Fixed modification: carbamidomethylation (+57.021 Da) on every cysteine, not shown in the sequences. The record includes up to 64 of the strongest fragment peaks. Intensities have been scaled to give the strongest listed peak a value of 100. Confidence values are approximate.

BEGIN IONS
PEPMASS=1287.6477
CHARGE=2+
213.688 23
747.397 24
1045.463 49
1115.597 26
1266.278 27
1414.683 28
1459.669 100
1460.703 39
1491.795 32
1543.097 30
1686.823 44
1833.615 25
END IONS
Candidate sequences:
#1 IYGVDGGLLNISDVISMFNGYQAK (uncertain)
Measured neutral mass: 2573.281 Da
Peak labels:
1459.669 → y13
1045.463 → y9
1686.823 → y15
1115.597 → b11

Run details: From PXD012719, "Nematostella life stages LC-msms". The material is from Nematostella vectensis. Peptides were produced with trypsin as the protease. MS/MS acquired on Q Exactive. Charge deconvolution was applied to those fragments whose charge was readable.